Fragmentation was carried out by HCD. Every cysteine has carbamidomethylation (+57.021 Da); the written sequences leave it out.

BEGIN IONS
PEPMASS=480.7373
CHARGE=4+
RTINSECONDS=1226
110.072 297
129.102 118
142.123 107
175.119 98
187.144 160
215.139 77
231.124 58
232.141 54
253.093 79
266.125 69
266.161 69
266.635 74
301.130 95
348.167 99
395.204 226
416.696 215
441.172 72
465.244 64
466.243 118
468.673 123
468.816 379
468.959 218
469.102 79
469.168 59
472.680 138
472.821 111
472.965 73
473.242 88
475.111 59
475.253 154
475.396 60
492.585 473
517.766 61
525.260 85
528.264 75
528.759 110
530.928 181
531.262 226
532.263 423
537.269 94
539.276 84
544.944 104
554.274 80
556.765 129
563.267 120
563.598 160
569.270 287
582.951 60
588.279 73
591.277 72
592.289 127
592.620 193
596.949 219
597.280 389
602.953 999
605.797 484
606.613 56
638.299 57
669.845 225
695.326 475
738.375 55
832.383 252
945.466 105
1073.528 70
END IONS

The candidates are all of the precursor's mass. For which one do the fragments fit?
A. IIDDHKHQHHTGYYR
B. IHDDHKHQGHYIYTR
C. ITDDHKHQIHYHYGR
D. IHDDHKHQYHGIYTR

C
b and y ions that find a matching peak: 4 for A, 2 for B, 22 for C and 2 for D.

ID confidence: near certain, 99%
Fragment annotation: 110.072 is imm. H, 175.119 is y1, 187.144 is a2, 215.139 is b2, 232.141 is y2, 253.093 is int(DH), 266.125 is int(HQ), 266.161 is int(HK), 266.635 is y4(2+), 301.130 is int(HY), 348.167 is y5(2+), 395.204 is y3, 416.696 is y6(2+), 469.168 is int(TDDH), 473.242 is y7(2+), 492.585 is y11(3+), 528.759 is y8-NH3(2+), 530.928 is y12(3+), 531.262 is y12(3+) iso1, 532.263 is y4, 537.269 is y8(2+), 563.598 is b13(3+), 569.270 is y13(3+), 597.280 is y9-NH3(2+), 602.953 is y14(3+), 605.797 is y9(2+), 669.845 is y10(2+), 695.326 is y5, 738.375 is y11(2+), 832.383 is y6, 945.466 is y7, 1073.528 is y8